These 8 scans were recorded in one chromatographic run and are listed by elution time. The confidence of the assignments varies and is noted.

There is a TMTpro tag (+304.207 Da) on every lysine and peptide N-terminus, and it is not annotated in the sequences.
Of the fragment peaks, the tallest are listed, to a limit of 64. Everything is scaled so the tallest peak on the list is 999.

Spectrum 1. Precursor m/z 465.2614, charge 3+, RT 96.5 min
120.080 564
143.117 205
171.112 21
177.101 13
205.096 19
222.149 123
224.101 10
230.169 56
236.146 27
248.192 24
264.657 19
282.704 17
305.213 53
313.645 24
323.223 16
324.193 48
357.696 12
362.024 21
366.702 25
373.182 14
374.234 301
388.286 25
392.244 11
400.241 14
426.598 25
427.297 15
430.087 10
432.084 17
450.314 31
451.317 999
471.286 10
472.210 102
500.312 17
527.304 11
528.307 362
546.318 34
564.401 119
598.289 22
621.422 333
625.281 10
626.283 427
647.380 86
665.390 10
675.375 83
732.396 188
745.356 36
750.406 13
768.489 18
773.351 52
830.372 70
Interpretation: S[Phospho]PGFGIK
P(correct): 98%
Lower-ranked matches: none
Peak assignments:
120.080 564 Imm-F
143.117 205 internal GI-CO
171.112 21 internal GI
177.101 13 internal GF-CO
205.096 19 internal GF
222.149 123 n/a
224.101 10 n/a
230.169 56 n/a
236.146 27 n/a
248.192 24 n/a
264.657 19 n/a
282.704 17 y2++
305.213 53 tag ion
313.645 24 n/a
323.223 16 n/a
324.193 48 n/a
357.696 12 n/a
362.024 21 n/a
366.702 25 n/a
373.182 14 n/a
374.234 301 n/a
388.286 25 n/a
392.244 11 n/a
400.241 14 n/a
426.598 25 n/a
427.297 15 n/a
430.087 10 n/a
432.084 17 n/a
450.314 31 n/a
451.317 999 y1+
471.286 10 b2-H3PO4+
472.210 102 b1+
500.312 17 n/a
527.304 11 n/a
528.307 362 b3-H3PO4+
546.318 34 n/a
564.401 119 y2+
598.289 22 a3+
621.422 333 y3+
625.281 10 n/a
626.283 427 b3+
647.380 86 n/a
665.390 10 n/a
675.375 83 b4-H3PO4+
732.396 188 b5-H3PO4+
745.356 36 a4+
750.406 13 n/a
768.489 18 y4+
773.351 52 b4+
830.372 70 b5+

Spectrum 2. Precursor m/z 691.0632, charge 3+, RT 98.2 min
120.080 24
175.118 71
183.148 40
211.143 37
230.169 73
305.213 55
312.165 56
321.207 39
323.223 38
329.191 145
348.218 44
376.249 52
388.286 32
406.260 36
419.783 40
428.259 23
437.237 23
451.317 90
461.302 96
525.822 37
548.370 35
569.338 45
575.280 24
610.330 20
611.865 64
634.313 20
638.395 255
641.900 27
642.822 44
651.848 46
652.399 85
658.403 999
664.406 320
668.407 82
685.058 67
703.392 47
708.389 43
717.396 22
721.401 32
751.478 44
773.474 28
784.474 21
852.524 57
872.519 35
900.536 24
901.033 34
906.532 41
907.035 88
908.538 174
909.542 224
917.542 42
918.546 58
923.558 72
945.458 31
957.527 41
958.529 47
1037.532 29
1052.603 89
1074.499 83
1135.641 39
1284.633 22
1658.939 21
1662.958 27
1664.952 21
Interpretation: TKT[Phospho]EATIPLVPGR
P(correct): 99%
Lower-ranked matches: none
Peak assignments:
120.080 24 n/a
175.118 71 y1+
183.148 40 internal IP-CO
211.143 37 internal IP
230.169 73 n/a
305.213 55 tag ion
312.165 56 y3-NH3+
321.207 39 n/a
323.223 38 n/a
329.191 145 y3+
348.218 44 n/a
376.249 52 n/a
388.286 32 n/a
406.260 36 b1+
419.783 40 b2++
428.259 23 y4+
437.237 23 n/a
451.317 90 n/a
461.302 96 b3-H3PO4++
525.822 37 b4-H3PO4++
548.370 35 n/a
569.338 45 n/a
575.280 24 n/a
610.330 20 b5++
611.865 64 b6-H3PO4++
634.313 20 n/a
638.395 255 y6+
641.900 27 n/a
642.822 44 n/a
651.848 46 b6-H2O++
652.399 85 n/a
658.403 999 p-H3PO4+++
664.406 320 n/a
668.407 82 b7-H3PO4++
685.058 67 p-H2O+++
703.392 47 n/a
708.389 43 b7-H2O++
717.396 22 b7++
721.401 32 n/a
751.478 44 y7+
773.474 28 b9-H3PO4++
784.474 21 y12-H3PO4++
852.524 57 y8+
872.519 35 n/a
900.536 24 n/a
901.033 34 n/a
906.532 41 y9-NH3+
907.035 88 n/a
908.538 174 n/a
909.542 224 n/a
917.542 42 n/a
918.546 58 n/a
923.558 72 y9+
945.458 31 n/a
957.527 41 n/a
958.529 47 n/a
1037.532 29 n/a
1052.603 89 y10+
1074.499 83 n/a
1135.641 39 y11-H3PO4+
1284.633 22 n/a
1658.939 21 n/a
1662.958 27 n/a
1664.952 21 n/a

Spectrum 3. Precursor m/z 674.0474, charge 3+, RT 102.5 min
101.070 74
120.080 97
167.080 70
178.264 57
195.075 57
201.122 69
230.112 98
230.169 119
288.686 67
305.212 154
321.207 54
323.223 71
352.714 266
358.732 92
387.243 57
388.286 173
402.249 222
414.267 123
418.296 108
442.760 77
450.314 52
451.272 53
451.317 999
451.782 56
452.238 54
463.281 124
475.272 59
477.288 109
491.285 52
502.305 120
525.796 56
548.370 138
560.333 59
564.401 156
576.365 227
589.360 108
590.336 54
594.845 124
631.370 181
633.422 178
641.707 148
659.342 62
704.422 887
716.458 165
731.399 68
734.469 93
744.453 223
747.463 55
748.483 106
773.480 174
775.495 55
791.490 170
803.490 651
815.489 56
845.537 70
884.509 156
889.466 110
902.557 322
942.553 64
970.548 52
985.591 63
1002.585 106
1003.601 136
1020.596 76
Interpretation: GTIQVVTQGTS[Phospho]LK
P(correct): 98%
Lower-ranked matches: none
Peak assignments:
101.070 74 Imm-Q
120.080 97 n/a
167.080 70 n/a
178.264 57 n/a
195.075 57 n/a
201.122 69 internal VT
230.112 98 internal TQ
230.169 119 n/a
288.686 67 n/a
305.212 154 tag ion
321.207 54 n/a
323.223 71 n/a
352.714 266 n/a
358.732 92 n/a
387.243 57 n/a
388.286 173 n/a
402.249 222 n/a
414.267 123 n/a
418.296 108 n/a
442.760 77 n/a
450.314 52 n/a
451.272 53 n/a
451.317 999 y1+
451.782 56 n/a
452.238 54 n/a
463.281 124 b2+
475.272 59 n/a
477.288 109 n/a
491.285 52 n/a
502.305 120 n/a
525.796 56 n/a
548.370 138 a3+
560.333 59 y8-H3PO4++
564.401 156 y2+
576.365 227 b3+
589.360 108 n/a
590.336 54 n/a
594.845 124 n/a
631.370 181 n/a
633.422 178 y3-H3PO4+
641.707 148 n/a
659.342 62 n/a
704.422 887 b4+
716.458 165 n/a
731.399 68 y3+
734.469 93 y4-H3PO4+
744.453 223 n/a
747.463 55 n/a
748.483 106 n/a
773.480 174 n/a
775.495 55 a5+
791.490 170 y5-H3PO4+
803.490 651 b5+
815.489 56 n/a
845.537 70 n/a
884.509 156 n/a
889.466 110 y5+
902.557 322 b6+
942.553 64 n/a
970.548 52 n/a
985.591 63 b7-H2O+
1002.585 106 n/a
1003.601 136 b7+
1020.596 76 y7-H3PO4+

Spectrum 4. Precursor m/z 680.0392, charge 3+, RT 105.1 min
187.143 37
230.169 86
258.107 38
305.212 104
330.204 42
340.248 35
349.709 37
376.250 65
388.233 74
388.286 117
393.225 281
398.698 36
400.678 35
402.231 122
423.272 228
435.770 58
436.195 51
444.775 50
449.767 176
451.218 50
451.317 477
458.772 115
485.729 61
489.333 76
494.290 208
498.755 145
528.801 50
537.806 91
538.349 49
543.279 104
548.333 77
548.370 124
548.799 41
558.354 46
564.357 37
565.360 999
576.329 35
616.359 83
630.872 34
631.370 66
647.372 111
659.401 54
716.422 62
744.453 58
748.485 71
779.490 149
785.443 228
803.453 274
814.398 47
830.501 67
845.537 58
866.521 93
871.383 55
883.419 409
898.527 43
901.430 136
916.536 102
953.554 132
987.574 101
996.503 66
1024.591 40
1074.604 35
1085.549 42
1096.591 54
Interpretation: AIS[Phospho]TGSLASSTINK
P(correct): 45%
Lower-ranked matches: AIS[Phospho]TGSLASSTLNK (45%)
Peak assignments under the best match:
187.143 37 n/a
230.169 86 n/a
258.107 38 n/a
305.212 104 tag ion
330.204 42 n/a
340.248 35 n/a
349.709 37 n/a
376.250 65 b1+
388.233 74 n/a
388.286 117 n/a
393.225 281 n/a
398.698 36 n/a
400.678 35 n/a
402.231 122 n/a
423.272 228 n/a
435.770 58 n/a
436.195 51 n/a
444.775 50 n/a
449.767 176 n/a
451.218 50 n/a
451.317 477 y1+
458.772 115 n/a
485.729 61 n/a
489.333 76 b2+
494.290 208 n/a
498.755 145 n/a
528.801 50 n/a
537.806 91 n/a
538.349 49 n/a
543.279 104 n/a
548.333 77 y2-NH3+
548.370 124 n/a
548.799 41 n/a
558.354 46 b3-H3PO4+
564.357 37 n/a
565.360 999 y2+
576.329 35 n/a
616.359 83 n/a
630.872 34 n/a
631.370 66 n/a
647.372 111 p-H3PO4+++
659.401 54 b4-H3PO4+
716.422 62 b5-H3PO4+
744.453 58 n/a
748.485 71 n/a
779.490 149 y4+
785.443 228 n/a
803.453 274 b6-H3PO4+
814.398 47 b5+
830.501 67 n/a
845.537 58 n/a
866.521 93 y5+
871.383 55 n/a
883.419 409 b6-H2O+
898.527 43 n/a
901.430 136 b6+
916.536 102 b7-H3PO4+
953.554 132 y6+
987.574 101 b8-H3PO4+
996.503 66 b7-H2O+
1024.591 40 y7+
1074.604 35 b9-H3PO4+
1085.549 42 b8+
1096.591 54 n/a

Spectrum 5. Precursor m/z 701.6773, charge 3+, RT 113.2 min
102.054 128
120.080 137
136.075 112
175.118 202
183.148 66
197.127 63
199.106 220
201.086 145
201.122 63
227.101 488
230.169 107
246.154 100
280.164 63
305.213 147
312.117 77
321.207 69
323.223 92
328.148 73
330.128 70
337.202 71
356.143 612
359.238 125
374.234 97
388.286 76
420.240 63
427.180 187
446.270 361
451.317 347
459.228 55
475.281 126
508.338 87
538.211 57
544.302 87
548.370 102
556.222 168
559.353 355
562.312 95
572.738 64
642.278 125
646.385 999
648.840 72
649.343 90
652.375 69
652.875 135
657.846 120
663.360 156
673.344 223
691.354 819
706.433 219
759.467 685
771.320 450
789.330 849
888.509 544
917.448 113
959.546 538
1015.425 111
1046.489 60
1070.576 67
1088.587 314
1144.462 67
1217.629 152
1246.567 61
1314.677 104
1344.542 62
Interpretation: S[Phospho]TSEPEEAELSLSLAR
P(correct): 90%
Lower-ranked matches: ST[Phospho]SEPEEAELSLSLAR (10%)
Peak assignments under the best match:
102.054 128 Imm-E
120.080 137 n/a
136.075 112 n/a
175.118 202 y1+
183.148 66 n/a
197.127 63 n/a
199.106 220 internal EP-CO
201.086 145 internal EA
201.122 63 internal LS
227.101 488 internal EP
230.169 107 n/a
246.154 100 y2+
280.164 63 n/a
305.213 147 tag ion
312.117 77 internal EEA-H2O
321.207 69 n/a
323.223 92 n/a
328.148 73 n/a
330.128 70 internal EEA
337.202 71 n/a
356.143 612 internal EPE
359.238 125 y3+
374.234 97 n/a
388.286 76 n/a
420.240 63 n/a
427.180 187 internal PEEA
446.270 361 y4+
451.317 347 n/a
459.228 55 n/a
475.281 126 b2-H3PO4+
508.338 87 n/a
538.211 57 n/a
544.302 87 n/a
548.370 102 n/a
556.222 168 internal PEEAE
559.353 355 y5+
562.312 95 b3-H3PO4+
572.738 64 n/a
642.278 125 b3-H2O+
646.385 999 y6+
648.840 72 y12-H2O++
649.343 90 y12-H2O++ iso1
652.375 69 n/a
652.875 135 n/a
657.846 120 y12++
663.360 156 n/a
673.344 223 n/a
691.354 819 b4-H3PO4+
706.433 219 n/a
759.467 685 y7+
771.320 450 b4-H2O+
789.330 849 b4+
888.509 544 y8+
917.448 113 b6-H3PO4+
959.546 538 y9+
1015.425 111 b6+
1046.489 60 b7-H3PO4+
1070.576 67 y10-H2O+
1088.587 314 y10+
1144.462 67 b7+
1217.629 152 y11+
1246.567 61 b9-H3PO4+
1314.677 104 y12+
1344.542 62 b9+

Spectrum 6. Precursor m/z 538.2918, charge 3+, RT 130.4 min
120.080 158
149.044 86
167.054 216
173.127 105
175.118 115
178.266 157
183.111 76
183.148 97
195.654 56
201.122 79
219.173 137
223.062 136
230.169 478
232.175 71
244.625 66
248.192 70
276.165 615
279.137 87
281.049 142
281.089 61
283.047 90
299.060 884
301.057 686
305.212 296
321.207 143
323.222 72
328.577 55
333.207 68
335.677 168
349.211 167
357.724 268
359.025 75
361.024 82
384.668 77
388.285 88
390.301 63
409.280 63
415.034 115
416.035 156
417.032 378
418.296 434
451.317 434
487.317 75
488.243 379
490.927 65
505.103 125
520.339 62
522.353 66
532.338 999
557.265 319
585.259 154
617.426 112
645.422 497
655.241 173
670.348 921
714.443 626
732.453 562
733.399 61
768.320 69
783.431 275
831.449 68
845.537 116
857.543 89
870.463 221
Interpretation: INLSILS[Phospho]PDTR
P(correct): 99%
Lower-ranked matches: none
Peak assignments:
120.080 158 n/a
149.044 86 n/a
167.054 216 n/a
173.127 105 internal LS-CO
175.118 115 y1+
178.266 157 n/a
183.111 76 internal LS-H2O
183.148 97 n/a
195.654 56 n/a
201.122 79 internal LS
219.173 137 n/a
223.062 136 n/a
230.169 478 n/a
232.175 71 n/a
244.625 66 y4++
248.192 70 n/a
276.165 615 y2+
279.137 87 y5-H3PO4++
281.049 142 n/a
281.089 61 internal LS[Phospho]
283.047 90 n/a
299.060 884 n/a
301.057 686 n/a
305.212 296 tag ion
321.207 143 n/a
323.222 72 n/a
328.577 55 n/a
333.207 68 n/a
335.677 168 y6-H3PO4++
349.211 167 n/a
357.724 268 n/a
359.025 75 n/a
361.024 82 n/a
384.668 77 y6++
388.285 88 n/a
390.301 63 a1+
409.280 63 n/a
415.034 115 n/a
416.035 156 n/a
417.032 378 n/a
418.296 434 b1+
451.317 434 n/a
487.317 75 n/a
488.243 379 y4+
490.927 65 n/a
505.103 125 n/a
520.339 62 n/a
522.353 66 n/a
532.338 999 b2+
557.265 319 y5-H3PO4+
585.259 154 n/a
617.426 112 a3+
645.422 497 b3+
655.241 173 y5+
670.348 921 y6-H3PO4+
714.443 626 b4-H2O+
732.453 562 b4+
733.399 61 n/a
768.320 69 y6+
783.431 275 y7-H3PO4+
831.449 68 n/a
845.537 116 b5+
857.543 89 n/a
870.463 221 y8-H3PO4+

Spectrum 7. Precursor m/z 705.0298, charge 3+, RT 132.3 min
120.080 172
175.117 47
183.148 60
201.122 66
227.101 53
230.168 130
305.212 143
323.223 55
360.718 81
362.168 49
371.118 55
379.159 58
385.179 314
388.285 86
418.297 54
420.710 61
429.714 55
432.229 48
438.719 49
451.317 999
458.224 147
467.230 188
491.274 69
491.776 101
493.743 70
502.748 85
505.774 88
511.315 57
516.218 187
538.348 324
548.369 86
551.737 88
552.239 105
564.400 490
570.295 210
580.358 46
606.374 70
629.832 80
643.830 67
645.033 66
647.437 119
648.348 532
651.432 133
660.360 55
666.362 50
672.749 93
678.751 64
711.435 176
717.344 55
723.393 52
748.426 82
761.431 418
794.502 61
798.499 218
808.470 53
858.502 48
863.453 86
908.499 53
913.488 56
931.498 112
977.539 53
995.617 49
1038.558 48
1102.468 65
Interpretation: DIDITS[Phospho]PEFM[Oxidation]IK
P(correct): 95%
Lower-ranked matches: DIDIT[Phospho]SPEFM[Oxidation]IK (5%)
Peak assignments under the best match:
120.080 172 Imm-F
175.117 47 n/a
183.148 60 n/a
201.122 66 n/a
227.101 53 n/a
230.168 130 n/a
305.212 143 tag ion
323.223 55 n/a
360.718 81 n/a
362.168 49 n/a
371.118 55 n/a
379.159 58 n/a
385.179 314 n/a
388.285 86 n/a
418.297 54 n/a
420.710 61 n/a
429.714 55 n/a
432.229 48 n/a
438.719 49 n/a
451.317 999 y1+
458.224 147 n/a
467.230 188 n/a
491.274 69 n/a
491.776 101 n/a
493.743 70 n/a
502.748 85 n/a
505.774 88 n/a
511.315 57 n/a
516.218 187 n/a
538.348 324 n/a
548.369 86 n/a
551.737 88 n/a
552.239 105 n/a
564.400 490 y2+
570.295 210 n/a
580.358 46 n/a
606.374 70 n/a
629.832 80 n/a
643.830 67 n/a
645.033 66 n/a
647.437 119 y3-CH4SO+
648.348 532 b3+
651.432 133 n/a
660.360 55 n/a
666.362 50 n/a
672.749 93 n/a
678.751 64 n/a
711.435 176 y3+
717.344 55 n/a
723.393 52 n/a
748.426 82 n/a
761.431 418 b4+
794.502 61 y4-CH4SO+
798.499 218 n/a
808.470 53 n/a
858.502 48 y4+
863.453 86 n/a
908.499 53 n/a
913.488 56 n/a
931.498 112 b6-H3PO4+
977.539 53 n/a
995.617 49 n/a
1038.558 48 n/a
1102.468 65 n/a

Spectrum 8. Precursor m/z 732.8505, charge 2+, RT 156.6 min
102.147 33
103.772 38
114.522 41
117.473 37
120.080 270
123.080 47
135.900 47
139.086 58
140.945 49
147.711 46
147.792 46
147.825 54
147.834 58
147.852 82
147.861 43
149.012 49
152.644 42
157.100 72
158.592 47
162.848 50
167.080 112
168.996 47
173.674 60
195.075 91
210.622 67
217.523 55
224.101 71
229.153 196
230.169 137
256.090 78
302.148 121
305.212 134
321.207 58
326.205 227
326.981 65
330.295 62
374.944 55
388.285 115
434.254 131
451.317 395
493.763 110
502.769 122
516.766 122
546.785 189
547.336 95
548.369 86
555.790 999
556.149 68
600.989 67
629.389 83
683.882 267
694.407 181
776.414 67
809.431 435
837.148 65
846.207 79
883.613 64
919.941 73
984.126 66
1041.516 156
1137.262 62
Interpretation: ELFDYS[Phospho]PPL
P(correct): 99%
Lower-ranked matches: none
Peak assignments:
102.147 33 n/a
103.772 38 n/a
114.522 41 n/a
117.473 37 n/a
120.080 270 Imm-F
123.080 47 n/a
135.900 47 n/a
139.086 58 n/a
140.945 49 n/a
147.711 46 n/a
147.792 46 n/a
147.825 54 n/a
147.834 58 n/a
147.852 82 n/a
147.861 43 n/a
149.012 49 n/a
152.644 42 n/a
157.100 72 n/a
158.592 47 n/a
162.848 50 n/a
167.080 112 n/a
168.996 47 n/a
173.674 60 n/a
195.075 91 n/a
210.622 67 n/a
217.523 55 n/a
224.101 71 n/a
229.153 196 y2+
230.169 137 n/a
256.090 78 n/a
302.148 121 n/a
305.212 134 tag ion
321.207 58 n/a
326.205 227 y3+
326.981 65 n/a
330.295 62 n/a
374.944 55 n/a
388.285 115 n/a
434.254 131 b1+
451.317 395 n/a
493.763 110 n/a
502.769 122 n/a
516.766 122 n/a
546.785 189 n/a
547.336 95 b2+
548.369 86 n/a
555.790 999 n/a
556.149 68 n/a
600.989 67 n/a
629.389 83 n/a
683.882 267 n/a
694.407 181 b3+
776.414 67 n/a
809.431 435 b4+
837.148 65 n/a
846.207 79 n/a
883.613 64 n/a
919.941 73 n/a
984.126 66 n/a
1041.516 156 b6-H3PO4+
1137.262 62 n/a

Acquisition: Sample conditions: fraction: 5. Proteolysis: trypsin. Fragmentation mode: HCD.